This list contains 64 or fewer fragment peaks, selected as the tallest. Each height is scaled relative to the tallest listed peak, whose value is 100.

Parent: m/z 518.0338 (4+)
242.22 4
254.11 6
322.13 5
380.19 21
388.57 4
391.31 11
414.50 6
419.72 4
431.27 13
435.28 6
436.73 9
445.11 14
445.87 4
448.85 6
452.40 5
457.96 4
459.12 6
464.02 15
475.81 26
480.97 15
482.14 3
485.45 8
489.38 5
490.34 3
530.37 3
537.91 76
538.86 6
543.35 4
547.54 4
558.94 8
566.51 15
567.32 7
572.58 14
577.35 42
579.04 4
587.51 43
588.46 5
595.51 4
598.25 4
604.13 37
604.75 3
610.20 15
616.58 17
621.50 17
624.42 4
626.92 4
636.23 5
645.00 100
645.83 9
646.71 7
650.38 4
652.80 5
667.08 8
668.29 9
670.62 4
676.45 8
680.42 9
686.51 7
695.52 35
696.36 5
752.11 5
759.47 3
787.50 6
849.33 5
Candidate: IKIPDLTDVNAID[Carbamidomethyl]RWSR [strong]
Mods: carbamidomethylation on D13 | Theoretical neutral mass: 2068.1065 Da | Matched intensity: 51% | Bond coverage: 9 of 16 | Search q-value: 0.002 | Precursor neutral mass: 2068.106 Da
Annotation: 604.13 y4; 480.97 y7++; 537.91 y8++; 587.51 y9++; 645.00 y10++; 695.52 y11++; 464.02 y11+++; 572.58 y14+++; 610.20 y15+++; 242.22 b2; 452.40 b4; 680.42 b6; 391.31 b7++; 431.27 y3-NH3

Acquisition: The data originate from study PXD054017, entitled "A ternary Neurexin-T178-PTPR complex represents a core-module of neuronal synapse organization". Organisms in this study: Mus musculus and Rattus norvegicus. Protease used: trypsin. Fragment tolerance: 0.5 m/z.